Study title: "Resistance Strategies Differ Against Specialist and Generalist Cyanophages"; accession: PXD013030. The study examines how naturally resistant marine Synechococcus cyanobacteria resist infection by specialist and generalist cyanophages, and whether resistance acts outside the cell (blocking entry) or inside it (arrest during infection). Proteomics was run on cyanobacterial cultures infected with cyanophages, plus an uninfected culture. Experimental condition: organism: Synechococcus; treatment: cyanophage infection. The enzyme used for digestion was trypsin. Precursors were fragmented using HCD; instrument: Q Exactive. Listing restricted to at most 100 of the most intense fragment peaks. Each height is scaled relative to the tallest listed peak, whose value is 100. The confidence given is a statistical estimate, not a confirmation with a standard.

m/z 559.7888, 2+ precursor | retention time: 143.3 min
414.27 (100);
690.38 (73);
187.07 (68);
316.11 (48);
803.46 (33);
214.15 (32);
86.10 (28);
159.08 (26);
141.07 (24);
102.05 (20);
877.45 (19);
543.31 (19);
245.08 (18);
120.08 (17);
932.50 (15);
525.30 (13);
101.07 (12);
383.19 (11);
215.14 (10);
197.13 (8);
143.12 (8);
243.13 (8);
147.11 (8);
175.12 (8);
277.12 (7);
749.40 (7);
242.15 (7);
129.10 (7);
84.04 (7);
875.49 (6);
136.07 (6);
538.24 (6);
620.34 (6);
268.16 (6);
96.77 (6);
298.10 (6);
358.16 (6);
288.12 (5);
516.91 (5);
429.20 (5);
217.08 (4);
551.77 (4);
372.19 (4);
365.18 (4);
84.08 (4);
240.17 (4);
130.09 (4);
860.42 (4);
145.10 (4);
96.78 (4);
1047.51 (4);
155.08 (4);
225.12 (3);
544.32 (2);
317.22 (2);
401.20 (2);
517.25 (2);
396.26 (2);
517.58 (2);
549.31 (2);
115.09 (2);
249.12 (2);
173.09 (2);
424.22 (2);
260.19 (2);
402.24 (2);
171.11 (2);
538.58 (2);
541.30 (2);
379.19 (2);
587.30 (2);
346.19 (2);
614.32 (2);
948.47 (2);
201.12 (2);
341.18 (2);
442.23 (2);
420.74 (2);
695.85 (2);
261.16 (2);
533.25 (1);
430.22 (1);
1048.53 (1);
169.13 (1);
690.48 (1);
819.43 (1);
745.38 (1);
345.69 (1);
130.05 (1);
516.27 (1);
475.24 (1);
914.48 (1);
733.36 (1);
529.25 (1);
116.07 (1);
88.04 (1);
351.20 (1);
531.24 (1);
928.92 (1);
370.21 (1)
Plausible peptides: {"ADELFEPGIK": "very strong"}
PTMs: none
Theoretical neutral mass: 1117.5655 Da
Mass error: -2.2 ppm
Intensity explained: 70%
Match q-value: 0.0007
Precursor neutral mass: 1117.563 Da
Explained peaks: y1 = 147.11 | y2 = 260.19 | y3 = 317.22 | y4 = 414.27 | y5 = 543.31 | y6 = 690.38 | y6++ = 345.69 | y7 = 803.46 | y7++ = 402.24 | y8 = 932.50 | b2 = 187.07 | b3 = 316.11 | b4 = 429.20 | y1-H2O = 129.10 | y1-NH3 = 130.09 | y4-H2O = 396.26 | y5-H2O = 525.30 | b3-H2O = 298.10 | a2 = 159.08 | a3 = 288.12 | a4 = 401.20 | internal GI-CO = 143.12 | internal PG = 155.08 | internal GI = 171.11 | internal EL-CO = 215.14 | internal DE-CO = 217.08 | internal EL-H2O = 225.12 | internal EL = 243.13 | internal DE = 245.08 | internal FE-CO = 249.12 | internal LF = 261.16 | internal PGI = 268.16 | internal FE = 277.12 | internal DEL = 358.16 | immonium E-H2O = 84.04 | immonium K-NH3 = 84.08 | immonium L/I = 86.10 | immonium D = 88.04 | immonium E = 102.05 | immonium F = 120.08